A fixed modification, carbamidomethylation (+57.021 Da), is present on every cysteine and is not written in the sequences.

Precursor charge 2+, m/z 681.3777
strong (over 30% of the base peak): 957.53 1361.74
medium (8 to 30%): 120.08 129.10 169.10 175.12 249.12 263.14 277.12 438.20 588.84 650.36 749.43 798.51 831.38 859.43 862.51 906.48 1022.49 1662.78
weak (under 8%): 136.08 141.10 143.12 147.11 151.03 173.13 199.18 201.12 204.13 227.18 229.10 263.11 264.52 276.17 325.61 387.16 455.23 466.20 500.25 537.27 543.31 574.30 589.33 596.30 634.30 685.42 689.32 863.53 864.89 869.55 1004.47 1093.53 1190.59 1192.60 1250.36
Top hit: LSNNALVLVM(+15.99)GSK, probability 90%
Mods: oxidation on M10
Theoretical neutral mass: 1360.7384 Da
Precursor error: +1.8 ppm
Intensity explained: 43%
Cleavages seen: 7 of 12
Fragment annotation: 129.10 = y1-H2O, 147.11 = y1, 173.13 = a2, 201.12 = b2, 438.20 = y4, 500.25 = b5, 537.27 = y5, 596.30 = b6-NH3, 650.36 = y6, 685.42 = y7-CH4SO, 749.43 = y7, 798.51 = y8-CH4SO, 862.51 = y8, 869.55 = y9-CH4SO, 1361.74 = p

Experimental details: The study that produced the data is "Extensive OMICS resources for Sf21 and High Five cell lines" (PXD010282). Species in the dataset: Spodoptera frugiperda and Trichoplusia ni. Experimental condition: strain: High Five; material: cells; extract: tryptic peptides, high pH reversed-phase prefractionated; method: MaxQuant Andromeda peak list, HCD FTMS. Digested with trypsin. Fragments with a clear isotope pattern were recalculated as singly charged ions.